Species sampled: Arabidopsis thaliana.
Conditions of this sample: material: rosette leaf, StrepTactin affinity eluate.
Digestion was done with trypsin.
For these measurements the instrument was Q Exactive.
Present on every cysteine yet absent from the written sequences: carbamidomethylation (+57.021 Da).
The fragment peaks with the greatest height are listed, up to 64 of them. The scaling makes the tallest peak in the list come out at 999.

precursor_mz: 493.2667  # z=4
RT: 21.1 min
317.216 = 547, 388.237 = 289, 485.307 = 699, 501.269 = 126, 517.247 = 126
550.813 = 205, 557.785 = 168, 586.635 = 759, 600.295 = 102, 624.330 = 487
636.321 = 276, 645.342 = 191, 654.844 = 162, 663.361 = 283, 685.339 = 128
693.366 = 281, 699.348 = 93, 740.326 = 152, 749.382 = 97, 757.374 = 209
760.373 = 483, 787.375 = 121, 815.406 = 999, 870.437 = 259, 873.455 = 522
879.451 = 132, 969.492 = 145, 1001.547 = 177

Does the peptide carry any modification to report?
Modifications to report: none.

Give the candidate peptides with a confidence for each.
#1 VIKDENGNVKLDCPAIGK - 99%

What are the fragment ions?
- y3, 317.22
- y5, 485.31
- int. KLDC, 517.25
- y10++, 550.81
- y16+++, 586.64
- y17+++, 624.33
- y6, 645.34
- b12-NH3++, 654.84
- b12++, 663.36
- y13++, 693.37
- y14-NH3++, 749.38
- y7, 760.37
- y15++, 815.41
- b8, 870.44
- y8, 873.46
- y16++, 879.45
- b9, 969.49
- y9, 1001.55

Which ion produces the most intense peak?
Ion y15++ is the peak at m/z 815.406: the last 15 residues (DENGNVKLDCPAIGK), charge 2+.